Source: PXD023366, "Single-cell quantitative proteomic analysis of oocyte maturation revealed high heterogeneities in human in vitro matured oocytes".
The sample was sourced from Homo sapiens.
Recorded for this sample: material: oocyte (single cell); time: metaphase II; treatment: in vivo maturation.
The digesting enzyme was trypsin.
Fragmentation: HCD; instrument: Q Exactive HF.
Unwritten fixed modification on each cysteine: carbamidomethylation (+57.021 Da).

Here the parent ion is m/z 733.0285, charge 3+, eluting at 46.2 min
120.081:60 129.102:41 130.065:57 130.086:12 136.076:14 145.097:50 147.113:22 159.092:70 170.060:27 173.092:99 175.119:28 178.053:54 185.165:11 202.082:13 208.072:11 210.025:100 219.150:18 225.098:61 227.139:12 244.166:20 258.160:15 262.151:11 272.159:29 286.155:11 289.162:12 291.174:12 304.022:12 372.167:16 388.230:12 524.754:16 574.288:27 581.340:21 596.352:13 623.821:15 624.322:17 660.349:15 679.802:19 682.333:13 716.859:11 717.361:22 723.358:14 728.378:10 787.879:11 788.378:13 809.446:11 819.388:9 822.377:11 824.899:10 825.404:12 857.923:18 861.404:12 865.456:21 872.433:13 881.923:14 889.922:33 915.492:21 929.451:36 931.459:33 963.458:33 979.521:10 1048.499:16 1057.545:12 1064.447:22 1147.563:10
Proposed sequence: TAVFGFETSEAKGPDGM[+15.9949]ALPR (prob. 0.98)
PTMs: oxidation on M17; Formula: C96H149N25O32S; Mass error: +5.3 ppm; Intensity explained: 35%; Bonds covered: 12 of 20; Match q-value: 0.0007; Precursor neutral mass: 2196.064 Da; Order not shown by the fragments: T1-A2, T8-A11, P14-D15, G16-L19
Annotated peaks:
y1	175.119
y6	660.349
y8	872.433
y9	929.451
y10	1057.545
y14(2+)	723.358
y15(2+)	787.879
y16(2+)	861.404
y17(2+)	889.922
b2	173.092
b3	272.159
b19(2+)	963.458
y6-64	596.352
y9-64	865.456
y17-64(2+)	857.923
a2	145.097
a3	244.166
F immonium	120.081
y15(2+) M+1	788.378